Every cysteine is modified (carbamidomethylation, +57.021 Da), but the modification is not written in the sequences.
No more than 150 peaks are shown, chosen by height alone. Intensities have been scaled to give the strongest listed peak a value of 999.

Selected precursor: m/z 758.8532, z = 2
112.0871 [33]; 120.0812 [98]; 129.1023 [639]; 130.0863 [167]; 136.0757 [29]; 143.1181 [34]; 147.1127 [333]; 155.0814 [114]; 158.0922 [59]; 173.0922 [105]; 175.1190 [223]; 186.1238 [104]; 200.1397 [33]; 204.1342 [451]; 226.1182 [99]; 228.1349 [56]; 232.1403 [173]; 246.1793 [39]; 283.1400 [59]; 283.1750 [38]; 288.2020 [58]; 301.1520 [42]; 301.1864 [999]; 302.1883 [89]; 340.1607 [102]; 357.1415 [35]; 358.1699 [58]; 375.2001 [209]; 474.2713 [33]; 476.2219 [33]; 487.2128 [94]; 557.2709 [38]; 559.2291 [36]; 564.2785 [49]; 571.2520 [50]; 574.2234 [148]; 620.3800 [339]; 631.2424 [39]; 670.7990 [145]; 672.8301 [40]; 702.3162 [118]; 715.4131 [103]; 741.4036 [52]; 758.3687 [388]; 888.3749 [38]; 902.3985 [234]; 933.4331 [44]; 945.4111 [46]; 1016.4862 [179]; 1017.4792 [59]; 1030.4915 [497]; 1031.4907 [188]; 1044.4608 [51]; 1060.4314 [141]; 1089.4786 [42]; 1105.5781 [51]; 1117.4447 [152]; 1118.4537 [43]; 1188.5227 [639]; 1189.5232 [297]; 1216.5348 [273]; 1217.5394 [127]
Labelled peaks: 147.1127 = y1 +K; 204.1342 = y2 +G; 301.1864 = y3 +P; 933.4331 = y11; 1030.4915 = y12 +P; 672.8301 = y15++ +KGE; 301.1520 = b3 +GDK; 358.1699 = b4 +G; 487.2128 = b5 +E; 1060.4314 = b12; 1117.4447 = b13 +G; 559.2291 = b13++; 129.1023 = y1-H2O; 130.0863 = y1-NH3; 186.1238 = y2-H2O; 283.1750 = y3-H2O; 283.1400 = b3-H2O; 340.1607 = b4-H2O; 155.0814 = internal PG; 226.1182 = internal PGA; 302.1883 = y3 iso1; 1031.4907 = y12 iso1; 1118.4537 = b13 iso1
Likeliest peptide: GDKGEPGGPGADGVPGK with a sodium ion in place of a proton (+21.982 Da); the site is not settled
Confidence: 0.90

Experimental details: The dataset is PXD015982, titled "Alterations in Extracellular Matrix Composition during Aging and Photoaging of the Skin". The sample comes from Homo sapiens. Experimental condition: material: skin, hip. Proteolytic enzyme: trypsin. MS instrument: LTQ Orbitrap Velos.